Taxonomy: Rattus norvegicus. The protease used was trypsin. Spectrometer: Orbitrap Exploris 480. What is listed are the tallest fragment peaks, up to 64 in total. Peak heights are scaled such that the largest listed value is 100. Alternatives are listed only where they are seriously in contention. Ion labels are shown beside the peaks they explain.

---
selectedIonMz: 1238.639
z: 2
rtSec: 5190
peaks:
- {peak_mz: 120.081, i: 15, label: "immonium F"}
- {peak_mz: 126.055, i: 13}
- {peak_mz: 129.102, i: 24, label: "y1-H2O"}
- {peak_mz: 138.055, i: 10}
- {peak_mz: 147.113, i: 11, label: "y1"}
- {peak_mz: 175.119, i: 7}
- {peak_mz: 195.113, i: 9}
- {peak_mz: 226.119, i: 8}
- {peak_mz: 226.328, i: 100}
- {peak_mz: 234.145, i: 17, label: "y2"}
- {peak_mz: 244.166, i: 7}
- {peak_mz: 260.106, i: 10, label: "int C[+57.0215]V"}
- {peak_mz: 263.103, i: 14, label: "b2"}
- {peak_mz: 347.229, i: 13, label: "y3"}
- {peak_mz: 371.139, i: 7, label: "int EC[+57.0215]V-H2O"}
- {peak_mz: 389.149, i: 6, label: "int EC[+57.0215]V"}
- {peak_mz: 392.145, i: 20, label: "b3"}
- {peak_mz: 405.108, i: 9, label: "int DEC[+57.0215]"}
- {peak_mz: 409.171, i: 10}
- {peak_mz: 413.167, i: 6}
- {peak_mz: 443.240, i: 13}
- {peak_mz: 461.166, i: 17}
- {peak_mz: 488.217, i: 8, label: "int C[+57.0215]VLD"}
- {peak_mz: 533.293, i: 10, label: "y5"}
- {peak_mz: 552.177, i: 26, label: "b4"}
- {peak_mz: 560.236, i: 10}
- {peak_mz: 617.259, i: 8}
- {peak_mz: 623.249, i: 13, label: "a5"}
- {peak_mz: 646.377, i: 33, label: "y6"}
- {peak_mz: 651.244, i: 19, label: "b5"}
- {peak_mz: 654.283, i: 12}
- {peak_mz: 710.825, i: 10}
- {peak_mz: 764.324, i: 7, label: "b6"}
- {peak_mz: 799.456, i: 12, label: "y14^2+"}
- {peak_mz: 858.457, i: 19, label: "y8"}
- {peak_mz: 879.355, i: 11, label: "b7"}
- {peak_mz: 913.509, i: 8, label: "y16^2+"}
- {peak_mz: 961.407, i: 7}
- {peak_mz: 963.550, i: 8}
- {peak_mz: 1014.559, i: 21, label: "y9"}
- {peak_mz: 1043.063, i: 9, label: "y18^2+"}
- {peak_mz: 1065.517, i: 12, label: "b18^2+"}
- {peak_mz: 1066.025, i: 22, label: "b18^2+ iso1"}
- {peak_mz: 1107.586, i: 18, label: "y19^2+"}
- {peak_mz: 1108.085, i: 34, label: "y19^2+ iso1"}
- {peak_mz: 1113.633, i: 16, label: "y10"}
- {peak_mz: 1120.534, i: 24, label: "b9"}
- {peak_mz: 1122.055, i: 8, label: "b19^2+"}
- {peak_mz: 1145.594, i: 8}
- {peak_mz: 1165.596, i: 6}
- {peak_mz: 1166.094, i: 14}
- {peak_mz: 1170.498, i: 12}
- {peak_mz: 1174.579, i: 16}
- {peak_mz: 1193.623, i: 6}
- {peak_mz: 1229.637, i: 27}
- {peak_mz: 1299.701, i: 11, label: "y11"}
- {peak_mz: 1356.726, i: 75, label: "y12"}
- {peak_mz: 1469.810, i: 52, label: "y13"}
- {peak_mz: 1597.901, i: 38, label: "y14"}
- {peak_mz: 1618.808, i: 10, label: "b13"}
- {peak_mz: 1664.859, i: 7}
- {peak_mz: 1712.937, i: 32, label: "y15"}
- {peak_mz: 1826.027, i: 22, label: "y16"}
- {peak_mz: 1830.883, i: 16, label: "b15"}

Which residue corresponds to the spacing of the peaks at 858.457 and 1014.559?
The difference is 156.102, which corresponds to arginine (R), residue mass 156.101.

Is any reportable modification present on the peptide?
The answer is yes: carbamidomethylation on C4.

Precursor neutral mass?
2475.263 Da, where the mass equals 2 times (m/z − 1.00728).

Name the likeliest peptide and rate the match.
FDEC[+57.0215]VLDKLGWVRPDLGELSK
Certainty: 0.90
Lower-ranked matches: -